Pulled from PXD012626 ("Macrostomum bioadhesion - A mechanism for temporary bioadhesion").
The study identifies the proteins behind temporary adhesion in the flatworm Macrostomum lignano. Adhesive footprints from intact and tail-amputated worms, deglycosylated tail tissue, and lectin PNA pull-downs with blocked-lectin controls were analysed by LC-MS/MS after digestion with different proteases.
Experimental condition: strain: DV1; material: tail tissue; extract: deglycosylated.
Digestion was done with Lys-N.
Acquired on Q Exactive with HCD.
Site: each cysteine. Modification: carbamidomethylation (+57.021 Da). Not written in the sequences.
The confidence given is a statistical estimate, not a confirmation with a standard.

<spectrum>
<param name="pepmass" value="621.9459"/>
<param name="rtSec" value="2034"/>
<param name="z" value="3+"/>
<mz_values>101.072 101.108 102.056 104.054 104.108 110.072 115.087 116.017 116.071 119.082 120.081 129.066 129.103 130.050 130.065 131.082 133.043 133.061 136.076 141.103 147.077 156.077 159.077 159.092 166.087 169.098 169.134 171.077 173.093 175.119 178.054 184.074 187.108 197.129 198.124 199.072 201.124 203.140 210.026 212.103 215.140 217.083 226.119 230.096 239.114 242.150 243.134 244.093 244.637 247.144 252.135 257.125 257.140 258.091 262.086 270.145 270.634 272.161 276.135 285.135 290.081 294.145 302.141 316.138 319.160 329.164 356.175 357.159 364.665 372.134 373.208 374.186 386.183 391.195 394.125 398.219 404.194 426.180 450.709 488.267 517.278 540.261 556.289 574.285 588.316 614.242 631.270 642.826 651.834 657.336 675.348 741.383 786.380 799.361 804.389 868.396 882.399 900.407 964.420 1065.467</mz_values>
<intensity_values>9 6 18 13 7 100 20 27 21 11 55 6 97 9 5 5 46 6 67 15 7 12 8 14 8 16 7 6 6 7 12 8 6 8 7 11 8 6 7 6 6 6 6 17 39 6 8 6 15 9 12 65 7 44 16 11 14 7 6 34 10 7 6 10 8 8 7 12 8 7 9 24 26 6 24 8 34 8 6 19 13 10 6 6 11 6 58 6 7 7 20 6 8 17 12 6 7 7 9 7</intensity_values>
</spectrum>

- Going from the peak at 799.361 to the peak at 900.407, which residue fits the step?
  A gap of 101.046 fits threonine (T), residue mass 101.048.

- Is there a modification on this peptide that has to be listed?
  Nope.

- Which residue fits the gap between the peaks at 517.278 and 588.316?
  The gap amounts to 71.038; the matching residue is alanine (A) at residue mass 71.037.

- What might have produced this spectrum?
  KMNPCPATCESAIFHT - high, 99%

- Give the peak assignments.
    110.072 imm H
  257.125 y2
  631.270 b5
  120.081 imm F
  133.043 imm C(cam)
  258.091 internal-PC
  239.114 y2-H2O
  404.194 y3
  285.135 internal-FH
  386.183 y3-H2O
  374.186 b3
  675.348 y6
  102.056 y1-H2O
  230.096 internal-PC-CO
  799.361 b7
  169.098 internal-PA
  262.086 internal-TC
  141.103 internal-PA-CO
  517.278 y4
  104.054 imm M
  357.159 b3-NH3
  804.389 y7
  252.135 internal-PAT-H2O
  270.145 internal-PAT
  588.316 y5
  199.072 internal-ES-H2O
  290.081 internal-CE
  316.138 b5(2+)
  964.420 y8
  398.219 internal-IFH
  426.180 internal-PCPA
  159.077 internal-SA
  786.380 y7-H2O
  364.665 b6(2+)
  657.336 y6-H2O
  900.407 b8
  257.140 internal-FH-CO
  1065.467 y9
  372.134 internal-NPC
  356.175 b3-H2O
  882.399 b8-H2O
  272.161 internal-SAI
  614.242 b5-NH3
  173.093 internal-AT
  212.103 internal-NP
  450.709 b8(2+)
  217.083 internal-ES
  101.108 a1
  129.066 y2(2+)
  131.082 internal-SA-CO

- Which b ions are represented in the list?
  b3, b5, b6, b7 and b8.

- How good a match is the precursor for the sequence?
  The error is +2.4 ppm relative to the theoretical m/z of 621.9444.

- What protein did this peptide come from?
  VWFA domain-containing protein (BOX15_Mlig022224g1, A0A267GJ37), residues 1033 to 1048.